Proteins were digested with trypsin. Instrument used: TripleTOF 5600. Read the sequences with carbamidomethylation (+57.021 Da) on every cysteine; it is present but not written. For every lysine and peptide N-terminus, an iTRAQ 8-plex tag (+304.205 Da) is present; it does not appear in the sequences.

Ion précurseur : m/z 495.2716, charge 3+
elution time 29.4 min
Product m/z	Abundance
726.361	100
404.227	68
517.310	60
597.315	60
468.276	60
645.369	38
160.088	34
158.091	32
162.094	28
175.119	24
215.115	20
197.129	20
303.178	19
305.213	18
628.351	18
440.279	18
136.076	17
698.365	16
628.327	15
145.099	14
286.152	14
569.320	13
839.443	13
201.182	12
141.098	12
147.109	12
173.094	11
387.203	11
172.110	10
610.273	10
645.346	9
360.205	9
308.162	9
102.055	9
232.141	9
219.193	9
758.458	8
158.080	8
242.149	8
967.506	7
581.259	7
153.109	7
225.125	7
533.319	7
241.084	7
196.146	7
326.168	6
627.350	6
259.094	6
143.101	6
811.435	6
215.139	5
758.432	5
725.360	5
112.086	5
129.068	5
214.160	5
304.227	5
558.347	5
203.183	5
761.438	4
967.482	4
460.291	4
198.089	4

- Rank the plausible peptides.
  YEELQITAGR - 99%

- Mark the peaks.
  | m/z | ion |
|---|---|
| 102.055 | imm E |
| 112.086 | imm R-NH3 |
| 129.068 | int(AG) |
| 136.076 | imm Y |
| 145.099 | int(TA-CO) |
| 158.091 | y1-NH3+ |
| 173.094 | int(TA) |
| 175.119 | y1+ |
| 197.129 | int(IT-H2O) |
| 215.115 | y2-NH3+ |
| 215.139 | int(IT) |
| 232.141 | y2+ |
| 241.084 | int(EE-H2O) |
| 242.149 | int(LQ) |
| 259.094 | int(EE) |
| 286.152 | y3-NH3+ |
| 303.178 | y3+ |
| 305.213 | whole tag |
| 387.203 | y4-NH3+ |
| 404.227 | y4+ |
| 440.279 | a1+ |
| 468.276 | b1+ |
| 517.310 | y5+ |
| 569.320 | a2+ |
| 597.315 | b2+ |
| 627.350 | y6-H2O+ |
| 628.351 | y6-NH3+ |
| 645.369 | y6+ |
| 698.365 | a3+ |
| 726.361 | b3+ |
| 758.458 | y7+ |
| 839.443 | b4+ |
| 967.506 | b5+ |